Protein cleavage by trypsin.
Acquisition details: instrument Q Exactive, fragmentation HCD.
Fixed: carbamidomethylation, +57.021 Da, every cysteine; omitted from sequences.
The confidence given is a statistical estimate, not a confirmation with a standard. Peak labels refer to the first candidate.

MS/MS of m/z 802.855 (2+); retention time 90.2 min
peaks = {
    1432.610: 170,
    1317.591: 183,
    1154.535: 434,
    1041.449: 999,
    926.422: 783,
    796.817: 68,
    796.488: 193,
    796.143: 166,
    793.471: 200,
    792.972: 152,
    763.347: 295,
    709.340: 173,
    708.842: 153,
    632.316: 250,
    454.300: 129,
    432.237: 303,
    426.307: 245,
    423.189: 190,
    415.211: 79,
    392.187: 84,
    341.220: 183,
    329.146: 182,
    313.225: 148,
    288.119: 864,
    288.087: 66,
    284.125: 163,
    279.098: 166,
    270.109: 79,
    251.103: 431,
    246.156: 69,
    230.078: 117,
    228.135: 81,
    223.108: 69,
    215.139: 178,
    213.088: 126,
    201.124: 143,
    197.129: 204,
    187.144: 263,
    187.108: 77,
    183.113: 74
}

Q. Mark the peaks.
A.
* 246.16 = y2
* 251.10 = internal DY-CO
* 270.11 = b3-H2O
* 279.10 = internal DY
* 288.12 = b3
* 415.21 = y3-NH3
* 432.24 = y3
* 632.32 = y5
* 763.35 = y6
* 926.42 = y7
* 1041.45 = y8
* 1154.54 = y9
* 1317.59 = y10
* 1432.61 = y11

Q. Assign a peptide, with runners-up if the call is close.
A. {"TADYIDYMAEWAR": "high"}

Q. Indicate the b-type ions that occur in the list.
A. b3.

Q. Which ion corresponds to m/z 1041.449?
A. m/z 1041.449 is identified as y8, representing the last 8 residues (DYMAEWAR), charge 1+.

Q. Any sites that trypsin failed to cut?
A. No, none.